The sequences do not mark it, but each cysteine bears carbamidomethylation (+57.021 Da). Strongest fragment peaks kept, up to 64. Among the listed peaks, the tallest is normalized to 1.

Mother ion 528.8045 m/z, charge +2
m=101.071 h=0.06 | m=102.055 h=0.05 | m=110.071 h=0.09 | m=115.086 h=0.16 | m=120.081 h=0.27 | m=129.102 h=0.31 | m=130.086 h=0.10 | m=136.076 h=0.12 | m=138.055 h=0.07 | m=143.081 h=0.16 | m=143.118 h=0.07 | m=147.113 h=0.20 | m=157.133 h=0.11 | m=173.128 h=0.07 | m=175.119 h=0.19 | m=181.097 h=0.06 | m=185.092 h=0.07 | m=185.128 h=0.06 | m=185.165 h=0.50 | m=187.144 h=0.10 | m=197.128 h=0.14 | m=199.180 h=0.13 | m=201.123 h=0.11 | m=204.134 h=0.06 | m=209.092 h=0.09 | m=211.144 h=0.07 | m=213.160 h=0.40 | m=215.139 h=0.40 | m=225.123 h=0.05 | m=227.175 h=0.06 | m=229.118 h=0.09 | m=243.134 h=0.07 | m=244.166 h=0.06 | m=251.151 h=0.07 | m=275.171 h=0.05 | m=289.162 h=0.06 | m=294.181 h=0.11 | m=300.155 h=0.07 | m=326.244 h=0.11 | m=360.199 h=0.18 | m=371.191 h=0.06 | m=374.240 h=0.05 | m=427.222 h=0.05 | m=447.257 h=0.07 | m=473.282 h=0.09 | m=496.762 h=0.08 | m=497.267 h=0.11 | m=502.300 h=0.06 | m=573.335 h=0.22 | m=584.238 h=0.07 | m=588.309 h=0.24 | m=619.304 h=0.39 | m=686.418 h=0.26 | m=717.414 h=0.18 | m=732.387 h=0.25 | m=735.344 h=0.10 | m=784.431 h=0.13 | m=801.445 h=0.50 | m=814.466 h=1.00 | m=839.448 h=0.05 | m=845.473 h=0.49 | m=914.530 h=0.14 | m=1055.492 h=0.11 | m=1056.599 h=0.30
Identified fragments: y7 = 801.445; y1-H2O = 129.102; parent = 1056.599; y6 = 686.418; y5 = 573.335; y1 = 147.113; b2 = 143.081; a2 = 115.086; y8 = 914.530; y1-NH3 = 130.086; internal-ALD = 300.155; Imm-Q = 101.071; b4 = 371.191; y4 = 502.300; y3 = 374.240
Sequence: AALDLAQNLK - high, 99%
PTMs: none
Molecular formula: C46H81N13O15
Calculated mass: 1055.5975 Da
Share of listed intensity explained: 26%
Bond coverage: 7 of 9
Order not fixed by the main ion series: N8-L9

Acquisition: The sample was taken from Nicotiana benthamiana. Sample conditions: material: leaf nuclear fractions and isolated Cajal bodies; extract: fluorescence-activated sorted nuclei and particles, crosslink reversed; method: label-free, Orbitrap Exploris 480, top20 HCD; pooled peak list. Digest: trypsin. Where isotope peaks gave a fragment's charge, it was converted to its singly charged m/z.